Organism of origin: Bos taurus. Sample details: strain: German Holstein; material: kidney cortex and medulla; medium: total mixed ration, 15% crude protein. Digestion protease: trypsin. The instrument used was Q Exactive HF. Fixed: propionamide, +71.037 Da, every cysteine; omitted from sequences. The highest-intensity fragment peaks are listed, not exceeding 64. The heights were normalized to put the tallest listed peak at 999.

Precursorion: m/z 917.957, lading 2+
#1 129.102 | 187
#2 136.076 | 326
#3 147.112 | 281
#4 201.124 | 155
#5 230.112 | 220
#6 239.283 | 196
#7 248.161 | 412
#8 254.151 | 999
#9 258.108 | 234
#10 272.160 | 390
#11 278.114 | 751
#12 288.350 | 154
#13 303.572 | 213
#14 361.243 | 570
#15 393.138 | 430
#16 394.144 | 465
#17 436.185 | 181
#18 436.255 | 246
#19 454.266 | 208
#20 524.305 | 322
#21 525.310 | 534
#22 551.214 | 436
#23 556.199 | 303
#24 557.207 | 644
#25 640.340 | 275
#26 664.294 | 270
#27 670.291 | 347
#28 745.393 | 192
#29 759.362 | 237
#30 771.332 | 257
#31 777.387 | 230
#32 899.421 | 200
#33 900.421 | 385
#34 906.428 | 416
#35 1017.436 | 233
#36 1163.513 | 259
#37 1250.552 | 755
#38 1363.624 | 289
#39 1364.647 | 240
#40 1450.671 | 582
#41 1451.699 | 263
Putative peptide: GTLLSLSEQELLDCDK
Probability: 0.99
Elemental formula: C77H131N19O30S | Protein match: Cathepsin F (CTSF, Q0VCU3) | Location: 289-304 | Protein's organism: Bos taurus
Fragment annotation: 129.102 = y1-H2O; 147.112 = y1; 201.124 = int(LS); 230.112 = int(EQ-CO); 254.151 = b3-H2O; 258.108 = int(EQ); 272.160 = b3; 436.185 = y3; 454.266 = b5-H2O; 551.214 = y4; 664.294 = y5; 759.362 = y6-H2O; 777.387 = y6; 906.428 = y7; 1163.513 = y9; 1250.552 = y10; 1363.624 = y11; 1450.671 = y12